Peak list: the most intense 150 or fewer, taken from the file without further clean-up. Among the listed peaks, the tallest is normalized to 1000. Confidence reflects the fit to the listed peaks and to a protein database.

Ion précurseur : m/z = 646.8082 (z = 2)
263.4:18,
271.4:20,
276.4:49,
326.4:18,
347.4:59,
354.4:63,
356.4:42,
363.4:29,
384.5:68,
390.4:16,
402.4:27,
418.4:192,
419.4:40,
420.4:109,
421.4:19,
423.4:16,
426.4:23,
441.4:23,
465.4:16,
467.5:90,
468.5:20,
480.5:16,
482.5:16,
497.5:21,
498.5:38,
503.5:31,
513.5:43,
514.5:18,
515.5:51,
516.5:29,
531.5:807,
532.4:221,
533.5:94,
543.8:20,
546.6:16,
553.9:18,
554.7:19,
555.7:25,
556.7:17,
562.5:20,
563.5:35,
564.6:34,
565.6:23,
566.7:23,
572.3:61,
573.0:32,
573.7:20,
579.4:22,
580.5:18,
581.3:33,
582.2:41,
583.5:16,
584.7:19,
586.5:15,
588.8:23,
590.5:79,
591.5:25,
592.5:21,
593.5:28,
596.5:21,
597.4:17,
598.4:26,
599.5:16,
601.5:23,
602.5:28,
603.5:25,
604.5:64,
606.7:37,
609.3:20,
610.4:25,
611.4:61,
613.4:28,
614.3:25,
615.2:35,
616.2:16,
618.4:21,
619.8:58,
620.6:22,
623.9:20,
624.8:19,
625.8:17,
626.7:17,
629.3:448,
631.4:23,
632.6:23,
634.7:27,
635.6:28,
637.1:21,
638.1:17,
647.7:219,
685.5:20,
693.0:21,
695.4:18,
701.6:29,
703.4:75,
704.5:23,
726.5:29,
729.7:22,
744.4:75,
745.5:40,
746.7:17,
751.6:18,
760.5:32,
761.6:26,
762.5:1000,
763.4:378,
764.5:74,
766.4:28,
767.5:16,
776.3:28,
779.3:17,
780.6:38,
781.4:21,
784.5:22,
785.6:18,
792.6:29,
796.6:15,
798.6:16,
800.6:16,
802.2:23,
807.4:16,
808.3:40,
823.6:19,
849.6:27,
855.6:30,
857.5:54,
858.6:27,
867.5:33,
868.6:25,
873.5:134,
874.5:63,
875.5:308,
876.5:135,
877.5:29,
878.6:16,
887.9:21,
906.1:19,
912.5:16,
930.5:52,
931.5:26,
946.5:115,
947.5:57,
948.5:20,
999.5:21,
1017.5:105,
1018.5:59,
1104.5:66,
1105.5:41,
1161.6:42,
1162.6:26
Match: AGM(ox)AALN(deam)GGLGSSGL - 95%
Modifications: oxidation on M3 and deamidation on N7 | Theoretical neutral mass: 1291.6078 Da | Mass error: -4.6 ppm | Intensity explained: 58% | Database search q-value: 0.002 | Taxon: Homo sapiens | Measured neutral mass: 1291.602 Da | Order not shown by the fragments: A1-A4, N7-G8
Labelled peaks:
b4: 347.4
y4: 363.4
b5: 418.4
b5 isotope: 419.4
y5: 420.4
y5 isotope: 421.4
b6: 531.5
b6 isotope: 532.4
y7: 590.5
y7 isotope: 591.5
b7-NH3: 629.3
b8-H2O: 685.5
b8: 703.4
b8 isotope: 704.5
b9: 760.5
y9: 762.5
y9 isotope: 763.4
b10-H2O: 855.6
y10-H2O: 857.5
b10: 873.5
b10 isotope: 874.5
y10: 875.5
y10 isotope: 876.5
b11: 930.5
b11 isotope: 931.5
y11: 946.5
y11 isotope: 947.5
b12 or y12: 1017.5
b13: 1104.5
b13 isotope: 1105.5
b14: 1161.6
b14 isotope: 1162.6

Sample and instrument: The sample under study is from Homo sapiens. Sample details: strain: MCF-10A; material: cells, GFP-CELF1 immunoprecipitate gel band; genotype: overexpression of GFP-tagged wild-type CELF1; extract: chymotrypsin digest. The peptides come from proteins digested with chymotrypsin. Acquired on Orbitrap Fusion Lumos with CID. Fragment masses are of low resolution, good to about 0.5 m/z.